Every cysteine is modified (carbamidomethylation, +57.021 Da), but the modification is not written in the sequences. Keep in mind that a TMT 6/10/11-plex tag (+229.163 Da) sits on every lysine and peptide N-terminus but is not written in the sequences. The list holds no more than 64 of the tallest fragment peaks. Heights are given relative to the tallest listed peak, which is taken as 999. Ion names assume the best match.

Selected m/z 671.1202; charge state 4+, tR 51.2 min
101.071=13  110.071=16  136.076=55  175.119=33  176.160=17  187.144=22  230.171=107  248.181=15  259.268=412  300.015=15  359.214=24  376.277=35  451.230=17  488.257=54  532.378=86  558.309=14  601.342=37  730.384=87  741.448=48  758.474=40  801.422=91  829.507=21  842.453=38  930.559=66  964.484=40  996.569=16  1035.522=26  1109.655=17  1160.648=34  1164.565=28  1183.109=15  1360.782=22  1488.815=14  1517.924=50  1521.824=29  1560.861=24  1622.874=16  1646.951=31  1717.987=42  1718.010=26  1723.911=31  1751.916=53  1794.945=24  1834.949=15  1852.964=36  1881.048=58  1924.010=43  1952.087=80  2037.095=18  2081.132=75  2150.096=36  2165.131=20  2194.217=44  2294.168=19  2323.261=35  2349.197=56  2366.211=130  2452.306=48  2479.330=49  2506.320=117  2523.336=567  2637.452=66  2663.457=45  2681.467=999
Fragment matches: 175.12 [y1+ +R] | 532.38 [y2+ +K] | 758.47 [y4+ +PE] | 829.51 [y5+ +A] | 930.56 [y6+ +T] | 1160.65 [y8+ +TE] | 1646.95 [y10+ +EK] | 1717.99 [y11+ +A] | 1881.05 [y12+ +Y] | 1952.09 [y13+ +A] | 2081.13 [y14+ +E] | 2194.22 [y15+ +I] | 2323.26 [y16+ +E] | 359.21 [b1+ +E] | 488.26 [b2+ +E] | 601.34 [b3+ +I] | 730.38 [b4+ +E] | 801.42 [b5+ +A] | 964.48 [b6+ +Y] | 1035.52 [b7+ +A] | 1164.57 [b8+ +E] | 1521.82 [b9+ +K] | 1622.87 [b10+ +T] | 1751.92 [b11+ +E] | 1852.96 [b12+ +T] | 1924.01 [b13+ +A] | 2150.10 [b15+ +PE] | 741.45 [y4-NH3+] | 1834.95 [b12-H2O+] | 1723.91 [a11+] | 2681.47 [prec+] | 136.08 [imm. Y] | 230.17 [whole tag]
Top hit: EEIEAYAEKTETAPEKR [near certain, 99%]
Modified residues: only the fixed ones; Calculated monoisotopic mass: 2680.4528 Da; Matched intensity: 56%; Bonds covered: 15 of 16; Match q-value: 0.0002; Protein match: Tyrosine--tRNA ligase 1 (tyrS1, P22326); Species: Bacillus subtilis; Precursor neutral mass: 2680.452 Da; Order not shown by the fragments: P14-E15

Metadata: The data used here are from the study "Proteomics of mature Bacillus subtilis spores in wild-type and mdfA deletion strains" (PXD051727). Sample origin: Bacillus subtilis PY79. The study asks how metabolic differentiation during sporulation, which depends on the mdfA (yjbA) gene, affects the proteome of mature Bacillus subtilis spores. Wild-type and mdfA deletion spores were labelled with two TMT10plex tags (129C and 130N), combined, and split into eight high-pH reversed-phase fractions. The sample: strain: PY79; material: mature spores; extract: high pH reversed-phase peptide fraction; fraction: 2. Cleaved with trypsin. Data were collected on Orbitrap Fusion.